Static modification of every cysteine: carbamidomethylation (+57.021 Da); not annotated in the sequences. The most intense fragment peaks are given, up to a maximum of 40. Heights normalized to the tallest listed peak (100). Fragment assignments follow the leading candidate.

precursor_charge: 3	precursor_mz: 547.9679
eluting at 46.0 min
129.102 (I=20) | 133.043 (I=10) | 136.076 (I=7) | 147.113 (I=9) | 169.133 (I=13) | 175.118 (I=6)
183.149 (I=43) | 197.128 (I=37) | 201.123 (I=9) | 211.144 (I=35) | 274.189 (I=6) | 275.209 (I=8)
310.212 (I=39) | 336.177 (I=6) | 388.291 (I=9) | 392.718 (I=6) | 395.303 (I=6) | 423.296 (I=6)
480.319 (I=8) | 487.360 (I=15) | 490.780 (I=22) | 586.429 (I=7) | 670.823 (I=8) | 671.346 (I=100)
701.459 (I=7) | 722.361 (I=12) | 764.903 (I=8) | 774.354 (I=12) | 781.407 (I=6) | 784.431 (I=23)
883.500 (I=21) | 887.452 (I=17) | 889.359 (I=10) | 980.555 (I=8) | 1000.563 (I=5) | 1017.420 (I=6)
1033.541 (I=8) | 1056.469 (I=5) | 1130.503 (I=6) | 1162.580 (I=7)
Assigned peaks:
129.102 y1-H2O
133.043 imm. C(cam)
147.113 y1
275.209 y2
310.212 b3
388.291 y3
480.319 b5
487.360 y4
586.429 y5
701.459 y6
764.903 y14^2+
781.407 b8
1033.541 y9
1056.469 b10
1162.580 y10
Top candidate: ILT[-18.0106]AVEGDCDVVLKK, 70%

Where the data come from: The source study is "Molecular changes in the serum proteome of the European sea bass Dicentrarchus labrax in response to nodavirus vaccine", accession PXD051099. Sample origin: Dicentrarchus labrax. Recorded for this sample: material: blood serum. The sample was digested using trypsin. Instrument used: Orbitrap Exploris 480.